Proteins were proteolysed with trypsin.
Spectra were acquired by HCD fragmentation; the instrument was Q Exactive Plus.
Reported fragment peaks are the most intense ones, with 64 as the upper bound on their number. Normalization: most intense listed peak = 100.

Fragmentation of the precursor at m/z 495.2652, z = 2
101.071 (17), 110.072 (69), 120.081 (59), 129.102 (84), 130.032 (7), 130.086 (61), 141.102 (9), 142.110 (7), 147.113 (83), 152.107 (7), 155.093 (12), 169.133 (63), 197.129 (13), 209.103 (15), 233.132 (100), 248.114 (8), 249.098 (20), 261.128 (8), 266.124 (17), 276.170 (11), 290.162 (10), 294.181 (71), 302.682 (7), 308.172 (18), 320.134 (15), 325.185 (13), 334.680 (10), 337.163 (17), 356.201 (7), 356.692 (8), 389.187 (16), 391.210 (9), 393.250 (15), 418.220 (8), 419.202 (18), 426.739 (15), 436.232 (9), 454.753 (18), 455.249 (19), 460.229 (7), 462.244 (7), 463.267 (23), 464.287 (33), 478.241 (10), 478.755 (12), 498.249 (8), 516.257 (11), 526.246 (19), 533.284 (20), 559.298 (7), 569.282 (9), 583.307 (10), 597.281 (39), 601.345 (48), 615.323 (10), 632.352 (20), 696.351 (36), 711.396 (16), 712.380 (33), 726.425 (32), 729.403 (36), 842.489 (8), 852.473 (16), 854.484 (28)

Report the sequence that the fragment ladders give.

The neutral mass of the precursor (m/z 495.2652, 2+) is 988.516 Da.

From the C-terminus, the y series, with water plus one proton (19.018) as its origin:
y1 147.113: +128.095 = K
y2 294.181: +147.068 = F
y3 393.250: +99.069 = V
y4 464.287: +71.037 = A
y5 601.345: +137.058 = H
y6 729.403: +128.058 = Q
y7 842.489: +113.086 = L/I
Remaining mass between the last y ion and MH+: 147.03 = M(+15.99)

We read the b series from the N-terminus, starting from a proton (1.007):
b2 261.128: +260.121 = possibly L/I + M(+15.99), or P + Y
b3 389.187: +128.059 = Q
b4 526.246: +137.059 = H
b5 597.281: +71.035 = A
b6 696.351: +99.070 = V
Delta mass, final b ion to full peptide (MH+ minus water): 275.16 = possibly F + K

The peptide assignment is M(ox)IQHAVFK, for which the calculated mass is 988.516 Da. The ladders do not distinguish L from I.

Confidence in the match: 0.99
Annotation: 101.071 = immonium Q, 110.072 = immonium H, 120.081 = immonium F, 129.102 = y1-H2O, 130.086 = y1-NH3, 147.113 = y1, 197.129 = b2-CH4SO, 209.103 = int HA, 233.132 = a2, 261.128 = b2, 266.124 = int QH, 276.170 = y2-H2O, 294.181 = y2, 308.172 = int HAV, 325.185 = b3-CH4SO, 337.163 = int QHA, 356.692 = y6-NH3 2+, 389.187 = b3, 393.250 = y3, 436.232 = int QHAV, 462.244 = b4-CH4SO, 463.267 = parent-CH4SO 2+, 464.287 = y4, 498.249 = a4, 526.246 = b4, 533.284 = b5-CH4SO, 597.281 = b5, 601.345 = y5, 632.352 = b6-CH4SO, 696.351 = b6, 712.380 = y6-NH3, 729.403 = y6, 842.489 = y7